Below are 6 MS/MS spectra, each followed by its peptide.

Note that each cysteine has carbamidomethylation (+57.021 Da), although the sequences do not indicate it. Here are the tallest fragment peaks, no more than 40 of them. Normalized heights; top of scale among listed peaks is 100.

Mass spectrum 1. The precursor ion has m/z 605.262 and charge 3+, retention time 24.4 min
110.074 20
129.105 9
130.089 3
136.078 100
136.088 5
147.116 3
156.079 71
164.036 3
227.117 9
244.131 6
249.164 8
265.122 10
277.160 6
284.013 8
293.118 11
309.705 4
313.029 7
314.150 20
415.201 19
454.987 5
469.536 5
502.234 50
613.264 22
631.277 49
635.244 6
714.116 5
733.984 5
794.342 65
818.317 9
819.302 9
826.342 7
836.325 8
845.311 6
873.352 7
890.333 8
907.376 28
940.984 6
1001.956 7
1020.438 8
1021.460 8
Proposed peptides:
* DKM[Oxidation]EDNSALYESTSAH - firm
Modified residues: oxidation on M3
Peak identities: 110.074 = immonium H | 136.078 = immonium Y | 156.079 = y1 | 227.117 = y2 | 244.131 = b2 | 249.164 = LY-CO internal | 265.122 = YE-CO internal | 277.160 = LY internal | 293.118 = YE internal | 314.150 = y3 | 415.201 = y4 | 502.234 = y5 | 613.264 = y6-H2O | 631.277 = y6 | 635.244 = b5 | 794.342 = y7 | 818.317 = b7-H2O | 819.302 = b7-NH3 | 836.325 = b7 | 890.333 = b8-NH3 | 1020.438 = b9

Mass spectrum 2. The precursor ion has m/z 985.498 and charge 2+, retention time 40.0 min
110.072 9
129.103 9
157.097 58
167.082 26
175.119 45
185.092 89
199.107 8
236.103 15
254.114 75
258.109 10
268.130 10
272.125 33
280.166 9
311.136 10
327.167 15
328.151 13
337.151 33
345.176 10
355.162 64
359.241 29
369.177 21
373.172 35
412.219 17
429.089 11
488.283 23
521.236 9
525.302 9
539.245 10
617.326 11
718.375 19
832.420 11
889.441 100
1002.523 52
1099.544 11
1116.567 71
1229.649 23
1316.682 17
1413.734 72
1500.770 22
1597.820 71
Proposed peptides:
* PSSTPSPSLNLGNTEEAIR - firm
Modified residues: none
Peak identities: 157.097 = a2 | 167.082 = b2-H2O | 175.119 = y1 | 185.092 = b2 | 199.107 = TP internal | 254.114 = b3-H2O | 272.125 = b3 | 345.176 = a4 | 355.162 = b4-H2O | 359.241 = y3 | 369.177 = PSPS internal | 373.172 = b4 | 412.219 = PSLN internal | 488.283 = y4 | 525.302 = PSLNL internal | 539.245 = b6-H2O | 617.326 = y5 | 718.375 = y6 | 832.420 = y7 | 889.441 = y8 | 1002.523 = y9 | 1099.544 = y10-NH3 | 1116.567 = y10 | 1229.649 = y11 | 1316.682 = y12 | 1413.734 = y13 | 1500.770 = y14 | 1597.820 = y15

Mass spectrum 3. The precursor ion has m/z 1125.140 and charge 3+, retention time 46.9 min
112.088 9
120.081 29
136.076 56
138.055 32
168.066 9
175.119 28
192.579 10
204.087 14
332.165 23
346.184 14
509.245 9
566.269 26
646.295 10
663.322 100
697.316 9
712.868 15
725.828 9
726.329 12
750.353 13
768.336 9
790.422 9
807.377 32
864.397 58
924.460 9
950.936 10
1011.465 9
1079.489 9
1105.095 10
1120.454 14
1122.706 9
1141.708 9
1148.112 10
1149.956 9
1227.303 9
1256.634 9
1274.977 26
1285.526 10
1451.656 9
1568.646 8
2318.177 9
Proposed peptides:
* [Acetyl]-GSDGYGSGRGFGDGYNGYGGGPGGGNFGGSPGYGGGR - good
Modified residues: acetylation on the N-terminus
Peak identities: 112.088 = immonium R-NH3 | 120.081 = immonium F | 136.076 = immonium Y | 175.119 = y1 | 332.165 = y7 2+ | 346.184 = y4 | 509.245 = y5 | 566.269 = y6 | 646.295 = y7-NH3 | 663.322 = y7 | 697.316 = y16 2+ | 725.828 = y17 2+ | 726.329 = y17 2+ iso1 | 750.353 = y8 | 807.377 = y9 | 864.397 = y10 | 1011.465 = y11

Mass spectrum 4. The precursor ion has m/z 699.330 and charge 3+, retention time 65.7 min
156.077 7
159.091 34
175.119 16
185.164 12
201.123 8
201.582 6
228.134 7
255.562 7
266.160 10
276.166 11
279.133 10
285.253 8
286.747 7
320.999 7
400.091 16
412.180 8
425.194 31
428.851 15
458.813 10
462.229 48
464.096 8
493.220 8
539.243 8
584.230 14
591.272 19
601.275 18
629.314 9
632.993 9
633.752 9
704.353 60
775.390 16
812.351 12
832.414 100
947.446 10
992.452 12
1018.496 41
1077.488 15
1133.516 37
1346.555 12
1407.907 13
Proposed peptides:
* HKPENQDIDWGALEGETR with an M+1 precursor - good
Modified residues: none
Peak identities: 159.091 = immonium W | 175.119 = y1 | 266.160 = b2 | 276.166 = y2 | 425.194 = b7 2+ | 462.229 = y4 | 539.243 = b9 2+ | 584.230 = PENQD internal | 591.272 = y5 | 704.353 = y6 | 775.390 = y7 | 832.414 = y8 | 1018.496 = y9 | 1077.488 = b9 | 1133.516 = y10

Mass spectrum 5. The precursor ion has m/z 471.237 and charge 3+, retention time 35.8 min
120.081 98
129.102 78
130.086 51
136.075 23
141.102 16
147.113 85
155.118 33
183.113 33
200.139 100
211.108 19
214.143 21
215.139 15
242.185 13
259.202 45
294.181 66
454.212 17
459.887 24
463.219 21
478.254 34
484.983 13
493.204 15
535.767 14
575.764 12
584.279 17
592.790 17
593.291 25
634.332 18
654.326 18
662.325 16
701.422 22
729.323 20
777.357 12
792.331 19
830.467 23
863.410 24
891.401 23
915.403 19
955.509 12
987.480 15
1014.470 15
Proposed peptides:
* NLNDYRENVFK - firm
Modified residues: none
Peak identities: 120.081 = immonium F | 129.102 = y1-H2O | 130.086 = y1-NH3 | 136.075 = immonium Y | 147.113 = y1 | 200.139 = a2 | 211.108 = b2-NH3 | 294.181 = y2 | 478.254 = y7 2+ | 535.767 = y8 2+ | 584.279 = y9-NH3 2+ | 592.790 = y9 2+ | 955.509 = y7

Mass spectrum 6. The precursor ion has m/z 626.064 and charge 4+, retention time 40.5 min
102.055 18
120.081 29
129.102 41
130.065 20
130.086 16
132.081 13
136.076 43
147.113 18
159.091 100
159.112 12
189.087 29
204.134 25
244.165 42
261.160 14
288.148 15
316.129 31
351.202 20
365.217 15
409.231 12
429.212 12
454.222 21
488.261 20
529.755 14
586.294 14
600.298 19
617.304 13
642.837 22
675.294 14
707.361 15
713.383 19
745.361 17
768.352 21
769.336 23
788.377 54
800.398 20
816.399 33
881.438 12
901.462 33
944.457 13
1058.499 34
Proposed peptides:
* [Acetyl]-M[Oxidation]GGKEDLIWELLNQAQEHFGK - good
Modified residues: acetylation on the N-terminus and oxidation on M1
Peak identities: 102.055 = immonium E | 120.081 = immonium F | 129.102 = y1-H2O | 130.086 = y1-NH3 | 147.113 = y1 | 159.091 = immonium W | 204.134 = y2 | 316.129 = WE internal | 351.202 = y3 | 429.212 = IWE internal | 488.261 = y4 | 529.755 = y9 2+ | 586.294 = y10 2+ | 617.304 = y5 | 642.837 = y11 2+ | 707.361 = y12 2+ | 745.361 = y6 | 800.398 = y13 2+ | 816.399 = y7 | 944.457 = y8 | 1058.499 = y9

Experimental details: The sample under study is from Homo sapiens. Precursors were fragmented using HCD.